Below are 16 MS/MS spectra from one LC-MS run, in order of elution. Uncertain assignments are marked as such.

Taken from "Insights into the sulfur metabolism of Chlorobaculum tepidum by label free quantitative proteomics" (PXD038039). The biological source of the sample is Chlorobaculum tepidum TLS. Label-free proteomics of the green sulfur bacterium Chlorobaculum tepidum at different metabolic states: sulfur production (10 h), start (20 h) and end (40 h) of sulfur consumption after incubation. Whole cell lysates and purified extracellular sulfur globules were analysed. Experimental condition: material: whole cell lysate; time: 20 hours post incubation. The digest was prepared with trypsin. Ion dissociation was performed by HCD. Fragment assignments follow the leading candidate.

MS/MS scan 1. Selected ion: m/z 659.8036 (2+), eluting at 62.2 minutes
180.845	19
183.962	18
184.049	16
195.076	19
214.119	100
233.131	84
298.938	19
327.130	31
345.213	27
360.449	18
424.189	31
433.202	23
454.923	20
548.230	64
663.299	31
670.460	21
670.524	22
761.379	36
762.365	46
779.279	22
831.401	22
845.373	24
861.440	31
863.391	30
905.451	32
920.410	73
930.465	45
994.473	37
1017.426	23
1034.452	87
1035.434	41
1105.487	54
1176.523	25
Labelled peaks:
  214.12 b3
  1034.45 y8
  920.41 y7
  548.23 y4
  1105.49 y9
  863.39 y6
  1176.52 y10
  845.37 y6-H2O
  433.20 y3
  1017.43 y8-NH3
Putative peptide: AAAANGW(ox)IDEER
Probability: 0.75
Next best: another sequence or form (confidence 0.25)

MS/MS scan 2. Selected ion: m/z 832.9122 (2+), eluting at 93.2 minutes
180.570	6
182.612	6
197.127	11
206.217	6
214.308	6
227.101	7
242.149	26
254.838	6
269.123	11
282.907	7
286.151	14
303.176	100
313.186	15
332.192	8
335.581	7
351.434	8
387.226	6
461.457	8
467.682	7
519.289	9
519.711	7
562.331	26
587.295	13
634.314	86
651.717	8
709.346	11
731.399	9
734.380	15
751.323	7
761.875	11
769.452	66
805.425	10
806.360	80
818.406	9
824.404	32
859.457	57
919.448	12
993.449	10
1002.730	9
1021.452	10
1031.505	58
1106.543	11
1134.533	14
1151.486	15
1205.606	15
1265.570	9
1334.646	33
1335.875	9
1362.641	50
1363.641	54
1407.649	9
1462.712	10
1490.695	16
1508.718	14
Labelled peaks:
  303.18 y2
  634.31 b7
  806.36 b9
  1031.51 y9
  859.46 y7
  1363.64 b14 iso1
  1362.64 b14
  1334.65 a14
  242.15 b3
  1490.70 b15
  1151.49 y10-NH3
  313.19 b4
  1134.53 b12
  286.15 y2-NH3
  761.88 y14++
  1106.54 a12
  993.45 a11
  1462.71 a15
  1021.45 b11
  731.40 y6
Putative peptide: AAVAALDGDQSIVEQR with a sodium ion in place of a proton (+21.982 Da); the site is not settled
Probability: 0.90

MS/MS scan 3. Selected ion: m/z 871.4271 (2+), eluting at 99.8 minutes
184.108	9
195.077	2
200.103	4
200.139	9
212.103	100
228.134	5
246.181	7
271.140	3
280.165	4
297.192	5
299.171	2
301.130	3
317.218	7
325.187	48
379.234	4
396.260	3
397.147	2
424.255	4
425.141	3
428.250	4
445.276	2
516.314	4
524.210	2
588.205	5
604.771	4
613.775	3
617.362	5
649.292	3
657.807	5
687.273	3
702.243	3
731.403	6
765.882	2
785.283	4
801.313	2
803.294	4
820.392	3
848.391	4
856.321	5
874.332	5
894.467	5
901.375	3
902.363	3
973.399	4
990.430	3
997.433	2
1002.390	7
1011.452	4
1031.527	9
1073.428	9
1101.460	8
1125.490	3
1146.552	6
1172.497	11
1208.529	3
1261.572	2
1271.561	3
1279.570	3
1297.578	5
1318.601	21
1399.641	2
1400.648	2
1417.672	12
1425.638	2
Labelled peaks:
  212.10 b2
  325.19 b3
  1318.60 y12
  1417.67 y13
  1031.53 y9
  184.11 a2
  200.14 int. NI-CO
  246.18 y2
  317.22 y3
  731.40 y7
  1146.55 y10
  894.47 y8
  1297.58 b12
  297.19 a3
  617.36 y6
  228.13 int. NI
  424.26 b4
  1011.45 b9
  516.31 y5
  604.77 b11-H2O++
  848.39 b8
  428.25 y4-NH3
  200.10 int. AQ
  1125.49 b10
  1279.57 b12-H2O
  649.29 b12++
  396.26 a4
  425.14 int. GDDH
  613.78 b11++
  1208.53 b11-H2O
  271.14 int. AQA
  820.39 a8
  301.13 int. HY
  1425.64 b13
  1400.65 y13-NH3
  195.08 b2-NH3
  1261.57 y11
  765.88 y14++
  299.17 int. QAV
  445.28 y4
Putative peptide: PNIVGDDHYNTAQAVK
Probability: 0.99

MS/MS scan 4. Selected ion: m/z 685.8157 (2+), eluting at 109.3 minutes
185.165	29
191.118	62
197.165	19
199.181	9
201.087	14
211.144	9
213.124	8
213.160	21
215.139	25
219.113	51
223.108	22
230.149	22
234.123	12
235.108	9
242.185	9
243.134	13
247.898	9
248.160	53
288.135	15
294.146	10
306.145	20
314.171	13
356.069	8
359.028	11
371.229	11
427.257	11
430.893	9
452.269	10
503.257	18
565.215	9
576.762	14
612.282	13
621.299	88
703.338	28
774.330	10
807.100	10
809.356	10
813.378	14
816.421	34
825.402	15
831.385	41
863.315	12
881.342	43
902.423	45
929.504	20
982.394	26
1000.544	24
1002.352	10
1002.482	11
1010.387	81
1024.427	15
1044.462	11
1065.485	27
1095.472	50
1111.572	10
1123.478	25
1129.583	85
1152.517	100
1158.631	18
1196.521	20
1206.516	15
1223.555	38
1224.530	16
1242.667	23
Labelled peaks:
  1152.52 y10
  1010.39 b9
  191.12 a2
  248.16 y2
  219.11 b2
  1095.47 a10
  902.42 y8
  881.34 b8
  831.39 y7
  1223.56 y11
  1065.49 y9
  982.39 a9
  1123.48 b10
  215.14 int. IT
  230.15 y2-H2O
  306.15 b3
  288.14 b3-H2O
  1206.52 b11-H2O
  576.76 y10++
  813.38 y7-H2O
  612.28 y11++
  243.13 int. EI
  235.11 int. YA
Putative peptide: FASYAGFDEITK + a sodium ion in place of a proton (+21.982 Da) (site open)
Probability: 0.90

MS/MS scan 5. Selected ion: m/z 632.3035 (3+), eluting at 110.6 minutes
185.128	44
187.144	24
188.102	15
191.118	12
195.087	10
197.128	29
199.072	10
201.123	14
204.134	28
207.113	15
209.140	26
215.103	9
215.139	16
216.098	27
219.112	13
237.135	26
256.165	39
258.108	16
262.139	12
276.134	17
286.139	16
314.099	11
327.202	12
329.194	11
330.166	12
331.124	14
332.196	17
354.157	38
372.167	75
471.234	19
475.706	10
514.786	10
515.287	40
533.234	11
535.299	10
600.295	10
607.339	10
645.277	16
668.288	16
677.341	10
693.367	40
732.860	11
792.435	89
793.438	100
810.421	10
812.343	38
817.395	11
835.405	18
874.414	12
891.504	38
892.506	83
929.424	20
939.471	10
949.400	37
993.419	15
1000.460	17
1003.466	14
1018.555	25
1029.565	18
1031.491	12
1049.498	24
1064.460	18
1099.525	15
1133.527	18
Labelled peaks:
  812.34 y8
  949.40 y9
  204.13 y2
  216.10 b2
  1133.53 y11
  668.29 y6
  188.10 a2
  331.12 b3
  314.10 b3-NH3
  732.86 y14++
  199.07 b2-NH3
Putative peptide: NTDVAFIALHGSYGEDGK selected as M+1
Probability: 0.99

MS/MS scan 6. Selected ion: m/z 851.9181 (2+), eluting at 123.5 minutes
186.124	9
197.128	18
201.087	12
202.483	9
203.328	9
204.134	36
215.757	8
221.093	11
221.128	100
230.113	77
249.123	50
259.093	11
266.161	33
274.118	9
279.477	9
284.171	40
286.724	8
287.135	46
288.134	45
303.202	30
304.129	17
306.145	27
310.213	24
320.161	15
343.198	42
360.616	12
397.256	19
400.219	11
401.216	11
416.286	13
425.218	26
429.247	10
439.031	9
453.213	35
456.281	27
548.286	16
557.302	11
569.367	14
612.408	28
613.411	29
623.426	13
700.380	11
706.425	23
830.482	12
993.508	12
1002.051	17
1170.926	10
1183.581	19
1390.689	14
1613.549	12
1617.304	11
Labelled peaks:
  221.13 a2
  249.12 b2
  204.13 y2
  303.20 y3
  613.41 y6 iso1
  612.41 y6
  310.21 int. PVI
  320.16 b3
  416.29 y4
  830.48 y8
  186.12 y2-H2O
Putative peptide: TFAEEYMAM(ox)PVIVGK selected as M+1
Probability: 0.90
Next best: TFAEEYM(ox)AMPVIVGK selected as M+1 (confidence 0.10)
The doubt is over which residue is modified.

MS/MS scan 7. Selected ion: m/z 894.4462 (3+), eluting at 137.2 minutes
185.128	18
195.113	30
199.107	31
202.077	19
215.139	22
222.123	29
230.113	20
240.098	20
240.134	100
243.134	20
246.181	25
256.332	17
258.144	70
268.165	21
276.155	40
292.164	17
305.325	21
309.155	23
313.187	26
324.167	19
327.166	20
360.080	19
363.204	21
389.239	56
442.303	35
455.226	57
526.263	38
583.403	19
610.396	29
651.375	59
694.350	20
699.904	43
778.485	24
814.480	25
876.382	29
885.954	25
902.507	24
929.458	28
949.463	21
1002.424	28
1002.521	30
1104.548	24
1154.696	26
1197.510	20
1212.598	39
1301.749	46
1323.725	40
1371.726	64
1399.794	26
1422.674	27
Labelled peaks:
  240.13 b2-H2O
  258.14 b2
  1371.73 b12
  651.38 y5
  455.23 int. PTQQ
  389.24 y3
  276.16 y2
  526.26 int. PTQQA
  929.46 y7
  1422.67 y11
  313.19 int. QAL
  309.16 int. PTQ-H2O
  949.46 y15++
  694.35 b6-H2O
  327.17 int. PTQ
Putative peptide: EKPTQQALAQYLDHQYDYVLEK selected as M+1
Probability: 0.90

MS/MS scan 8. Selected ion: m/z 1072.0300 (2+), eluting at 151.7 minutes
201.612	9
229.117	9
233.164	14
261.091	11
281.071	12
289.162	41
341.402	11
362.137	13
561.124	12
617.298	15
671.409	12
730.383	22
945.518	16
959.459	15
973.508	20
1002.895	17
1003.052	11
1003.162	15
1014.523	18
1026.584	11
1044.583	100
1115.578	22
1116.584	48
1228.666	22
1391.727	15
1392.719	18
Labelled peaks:
  1116.58 y11 iso1
  289.16 y3
  1115.58 y11
  1228.67 y12
  730.38 y7
  1014.52 y10
  1392.72 y13 iso1
  617.30 y6
  1391.73 y13
  233.16 a2
  362.14 int. MET
Putative peptide: FLMETEYITGQVINVDGGR selected as M+1
Probability: 0.90

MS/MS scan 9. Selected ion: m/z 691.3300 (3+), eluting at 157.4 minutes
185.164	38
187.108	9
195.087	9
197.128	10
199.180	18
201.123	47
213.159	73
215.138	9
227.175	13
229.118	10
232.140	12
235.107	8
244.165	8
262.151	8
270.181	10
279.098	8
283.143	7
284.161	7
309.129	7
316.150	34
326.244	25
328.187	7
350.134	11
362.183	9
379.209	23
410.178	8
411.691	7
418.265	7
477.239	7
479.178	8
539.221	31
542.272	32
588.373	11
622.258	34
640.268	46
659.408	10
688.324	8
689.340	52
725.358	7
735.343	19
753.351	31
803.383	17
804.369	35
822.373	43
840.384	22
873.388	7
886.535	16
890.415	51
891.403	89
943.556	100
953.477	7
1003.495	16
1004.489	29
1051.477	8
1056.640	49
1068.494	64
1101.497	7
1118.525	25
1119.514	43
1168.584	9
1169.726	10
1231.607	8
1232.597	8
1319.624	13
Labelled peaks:
  891.40 y7
  1068.49 b10
  689.34 y5
  201.12 int. IS
  640.27 b6
  1119.51 y9
  822.37 b8-H2O
  804.37 y6
  622.26 b6-H2O
  316.15 int. SLD
  542.27 y4
  753.35 b7
  539.22 b5
  1004.49 y8
  379.21 y3
  840.38 b8
  735.34 b7-H2O
  1319.62 y11
  232.14 y2
  350.13 int. SN(deam)F
  229.12 int. LD
  197.13 int. TI-H2O
  362.18 y3-NH3
  195.09 b2
  215.14 int. TI
  1232.60 y10
  410.18 b4
  1051.48 b10-NH3
  411.69 b8-H2O++
  1101.50 y9-H2O
  725.36 a7
  873.39 y7-H2O
  953.48 b9
  309.13 b3
  477.24 b9++
Putative peptide: HGNTETISLDISN(deam)FYFGR
Probability: 0.95

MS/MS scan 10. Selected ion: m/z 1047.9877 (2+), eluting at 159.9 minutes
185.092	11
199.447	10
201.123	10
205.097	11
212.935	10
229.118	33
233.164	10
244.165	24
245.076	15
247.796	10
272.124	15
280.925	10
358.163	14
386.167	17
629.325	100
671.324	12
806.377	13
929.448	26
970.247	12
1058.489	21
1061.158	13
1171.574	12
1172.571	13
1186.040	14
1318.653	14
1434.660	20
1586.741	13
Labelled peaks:
  629.33 y6
  229.12 b2
  929.45 y9
  244.17 y2
  1058.49 y10
  386.17 int. PSSN
  245.08 int. DE
  272.12 int. GVD
  1318.65 y12
  358.16 b3
  1172.57 y11 iso1
  1171.57 y11
  185.09 int. PS
  205.10 int. FG
  201.12 a2
Putative peptide: LDEFGVDFIEGGWPSSNPK selected as M+1
Probability: 0.90

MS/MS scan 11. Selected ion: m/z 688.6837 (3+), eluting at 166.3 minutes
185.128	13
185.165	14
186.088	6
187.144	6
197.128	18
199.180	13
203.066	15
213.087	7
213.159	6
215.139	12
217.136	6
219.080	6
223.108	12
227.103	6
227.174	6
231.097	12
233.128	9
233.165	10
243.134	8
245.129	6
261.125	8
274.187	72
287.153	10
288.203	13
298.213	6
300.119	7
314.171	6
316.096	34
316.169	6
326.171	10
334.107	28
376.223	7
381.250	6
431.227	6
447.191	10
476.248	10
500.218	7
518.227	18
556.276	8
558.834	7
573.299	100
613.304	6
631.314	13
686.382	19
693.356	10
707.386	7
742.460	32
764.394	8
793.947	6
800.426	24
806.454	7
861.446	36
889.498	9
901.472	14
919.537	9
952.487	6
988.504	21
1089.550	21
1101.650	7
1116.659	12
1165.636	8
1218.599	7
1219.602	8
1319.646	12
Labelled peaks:
  861.45 y7
  1089.55 y9
  631.31 b6
  288.20 y2
  215.14 a2
  693.36 y5
  243.13 b2
  764.39 y6
  613.30 b6-H2O
  314.17 b3
  431.23 y7++
Putative peptide: LEALGM(ox)ETIDIPAFEELR selected as M+1
Probability: 0.90

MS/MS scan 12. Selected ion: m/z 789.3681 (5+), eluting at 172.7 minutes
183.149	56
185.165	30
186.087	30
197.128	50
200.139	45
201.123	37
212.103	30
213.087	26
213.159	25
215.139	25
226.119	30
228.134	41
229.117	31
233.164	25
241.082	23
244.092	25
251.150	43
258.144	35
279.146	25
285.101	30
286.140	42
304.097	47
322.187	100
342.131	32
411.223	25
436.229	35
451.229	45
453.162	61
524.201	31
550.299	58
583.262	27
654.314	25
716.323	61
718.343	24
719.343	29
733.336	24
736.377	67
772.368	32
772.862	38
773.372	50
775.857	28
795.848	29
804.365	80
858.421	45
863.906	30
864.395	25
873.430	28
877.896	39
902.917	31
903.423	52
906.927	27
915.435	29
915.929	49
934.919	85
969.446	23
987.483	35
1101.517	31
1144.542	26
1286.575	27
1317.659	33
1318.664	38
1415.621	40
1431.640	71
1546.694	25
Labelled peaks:
  322.19 y2
  934.92 b16++
  804.37 b14++
  1431.64 y11
  736.38 y5
  716.32 y11++
  550.30 y4
  915.93 y15++ iso1
  304.10 int. MDG
  451.23 y3
  200.14 int. VQ-CO
  251.15 int. LH
  286.14 int. DGL
  228.13 int. VQ
  877.90 b15++
  772.86 y12++
  201.12 int. LS
  987.48 y7
  436.23 b4
  1101.52 y8
  229.12 int. EV
  285.10 int. HM(ox)
  226.12 y3++
  186.09 b2
  915.44 y15++
  795.85 b14-NH3++
  719.34 y5-NH3
  775.86 b13++
  873.43 y6
  906.93 y15-NH3++
  583.26 b5
  213.09 int. PD
  1144.54 b10-CH4SO
  654.31 b11++
  244.09 int. QD
  718.34 b12++
Putative peptide: NALHM(ox)PDRQEVQDGFNIMDGLLSNENNHWVEFR selected as M+1
Probability: 0.98

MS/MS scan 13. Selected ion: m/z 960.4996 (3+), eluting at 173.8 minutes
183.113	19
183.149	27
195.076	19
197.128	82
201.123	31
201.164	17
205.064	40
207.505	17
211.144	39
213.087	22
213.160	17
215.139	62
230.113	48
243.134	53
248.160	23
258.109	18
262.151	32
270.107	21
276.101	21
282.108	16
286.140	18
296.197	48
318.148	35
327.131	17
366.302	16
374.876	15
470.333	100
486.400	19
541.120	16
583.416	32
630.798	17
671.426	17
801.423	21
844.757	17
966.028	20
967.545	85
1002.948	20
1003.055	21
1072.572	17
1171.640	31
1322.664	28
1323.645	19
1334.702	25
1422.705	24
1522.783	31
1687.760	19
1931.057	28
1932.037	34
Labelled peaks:
  230.11 b2
  1522.78 y13
  1322.66 y11
  1931.06 y17
  248.16 y2
  213.09 b2-NH3
  966.03 y17++
  1072.57 y9
Putative peptide: TQSEAGM(ox)IIPVVITVYSDKSFTFVTK selected as M+2
Probability: 0.60
Next best: another sequence or form (confidence 0.40)

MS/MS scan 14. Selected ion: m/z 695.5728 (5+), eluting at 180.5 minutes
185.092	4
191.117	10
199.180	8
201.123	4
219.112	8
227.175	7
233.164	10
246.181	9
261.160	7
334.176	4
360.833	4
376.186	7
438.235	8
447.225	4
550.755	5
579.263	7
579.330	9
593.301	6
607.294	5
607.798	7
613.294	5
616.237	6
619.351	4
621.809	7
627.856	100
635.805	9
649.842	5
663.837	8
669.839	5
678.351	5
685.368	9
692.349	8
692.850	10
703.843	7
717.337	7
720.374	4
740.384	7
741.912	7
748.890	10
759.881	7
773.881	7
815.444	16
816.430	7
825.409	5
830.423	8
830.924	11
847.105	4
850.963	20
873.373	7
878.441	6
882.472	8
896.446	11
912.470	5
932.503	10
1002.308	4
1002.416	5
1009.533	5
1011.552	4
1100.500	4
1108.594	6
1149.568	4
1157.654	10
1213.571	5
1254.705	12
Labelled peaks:
  627.86 y12++
  850.96 y16++
  815.44 y15++
  1254.71 y12
  830.92 b14++ iso1
  932.50 y9
  1157.65 y11
  748.89 b13++
  233.16 int. FL-CO
  191.12 int. AF-CO
  579.33 y11++
  246.18 y2
  685.37 y13++
  219.11 int. AF
  663.84 b11++
  199.18 int. LI-CO
  830.42 b14++
  438.24 int. DPPK
  261.16 int. FL
  227.18 int. LI
  741.91 y14++
  376.19 int. FLD
  740.38 b19+++
  607.80 b10++ iso1
  873.37 b7
  616.24 b5
  550.76 b9++
  607.29 b10++
  1100.50 b9
  447.23 int. AFLD
  334.18 int. LGY
  720.37 b12++
Putative peptide: FTHDDEKNLILLGYIAFLDPPKDSTAQALVK selected as M+1
Probability: 0.99

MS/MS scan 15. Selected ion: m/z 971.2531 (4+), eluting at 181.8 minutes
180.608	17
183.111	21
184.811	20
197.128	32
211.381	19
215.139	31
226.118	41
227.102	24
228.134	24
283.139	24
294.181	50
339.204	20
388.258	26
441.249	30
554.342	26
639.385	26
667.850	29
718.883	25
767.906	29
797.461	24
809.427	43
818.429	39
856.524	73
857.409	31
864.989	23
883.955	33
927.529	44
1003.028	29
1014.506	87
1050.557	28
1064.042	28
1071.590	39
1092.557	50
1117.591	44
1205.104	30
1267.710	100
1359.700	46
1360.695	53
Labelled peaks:
  1014.51 b19++
  1360.70 y12 iso1
  1092.56 b21++
  294.18 y2
  1359.70 y12
  1117.59 y9
  809.43 b16-H2O++
  226.12 int. PQ
  818.43 b16++
  883.96 b17++
  1205.10 b23++
  441.25 y3
  667.85 b13++
  767.91 b15++
  1064.04 b20++
  554.34 y4
  283.14 int. GPQ
  228.13 int. LGG
  339.20 int. PQL
Putative peptide: GVVFDQGRPIGHATVTMFNVGPQLGGQSFSEIIFFK selected as M+1
Probability: 0.90

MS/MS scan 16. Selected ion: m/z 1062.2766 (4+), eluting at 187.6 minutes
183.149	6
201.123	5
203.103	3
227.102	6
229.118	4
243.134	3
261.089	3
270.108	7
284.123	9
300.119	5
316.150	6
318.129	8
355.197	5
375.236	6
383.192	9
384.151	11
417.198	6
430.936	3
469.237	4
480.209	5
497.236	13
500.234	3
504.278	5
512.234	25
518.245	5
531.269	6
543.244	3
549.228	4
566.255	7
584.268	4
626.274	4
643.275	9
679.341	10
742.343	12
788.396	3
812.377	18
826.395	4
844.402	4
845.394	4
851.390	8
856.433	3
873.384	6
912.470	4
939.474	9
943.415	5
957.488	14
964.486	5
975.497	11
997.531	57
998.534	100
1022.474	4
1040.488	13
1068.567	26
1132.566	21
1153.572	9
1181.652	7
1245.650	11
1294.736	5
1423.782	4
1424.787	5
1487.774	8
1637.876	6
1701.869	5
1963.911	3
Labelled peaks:
  998.53 y9-CH4SO iso1
  997.53 y9-CH4SO
  1068.57 y10-CH4SO
  512.23 int. PEGVE
  1132.57 y10
  957.49 b10-H2O
  497.24 int. PGDNL
  1245.65 y11
  975.50 b10
  384.15 int. PGDN
  643.28 int. PEGVEM
  383.19 int. PEGV
  284.12 int. PEG
  318.13 b3
  851.39 y7
  1487.77 y13
  1181.65 y11-CH4SO
  270.11 int. PGD
  417.20 b4
  316.15 int. TDV
  531.27 y9++
  1637.88 y15-CH4SO
  375.24 y3
  518.25 b5
  1294.74 y12-CH4SO
  504.28 y4
  1424.79 y13-CH4SO iso1
  300.12 b3-H2O
  964.49 y8
  1701.87 y15
  1423.78 y13-CH4SO
  844.40 b9-H2O
  584.27 int. PGDNLS
  203.10 b2
  500.23 b5-H2O
Putative peptide: TTDVTGSVTLPEGVEMVMPGDNLSIDVELIAPIAM(ox)EESLR selected as M+1
Probability: 0.85
Next best: TTDVTGSVTLPEGVEMVMPGDN(deam)LSIDVELIAPIAM(ox)EESLR (confidence 0.05)
A deamidated peptide is hard to tell from a heavier isotope of the unmodified one.